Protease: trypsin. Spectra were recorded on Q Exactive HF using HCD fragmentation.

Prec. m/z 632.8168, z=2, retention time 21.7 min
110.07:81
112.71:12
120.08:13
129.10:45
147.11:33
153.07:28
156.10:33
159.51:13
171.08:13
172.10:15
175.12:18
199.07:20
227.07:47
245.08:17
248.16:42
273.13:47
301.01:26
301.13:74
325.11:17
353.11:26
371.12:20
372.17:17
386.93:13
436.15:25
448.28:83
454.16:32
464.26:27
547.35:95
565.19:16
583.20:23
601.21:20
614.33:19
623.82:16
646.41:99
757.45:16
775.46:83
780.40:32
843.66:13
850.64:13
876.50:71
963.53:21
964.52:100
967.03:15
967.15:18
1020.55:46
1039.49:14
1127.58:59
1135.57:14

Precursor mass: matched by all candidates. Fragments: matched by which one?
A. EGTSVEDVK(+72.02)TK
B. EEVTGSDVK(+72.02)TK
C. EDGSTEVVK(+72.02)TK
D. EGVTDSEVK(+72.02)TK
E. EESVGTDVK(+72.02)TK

EDGSTEVVK(+72.02)TK, option C. Matched b and y fragment ions: 5 for A, 5 for B, 11 for C, 5 for D and 5 for E.

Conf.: 0.90
Assignments: 646.41: y5 | 547.35: y4 | 775.46: y6 | 448.28: y3 | 876.50: y7 | 227.07: b2-H2O | 1020.55: y9 | 129.10: y1-H2O | 248.16: y2 | 147.11: y1 | 963.53: y8 | 601.21: b6-H2O | 371.12: b4-H2O | 245.08: b2 | 757.45: y6-H2O | 623.82: p-H2O(2+) | 1135.57: y10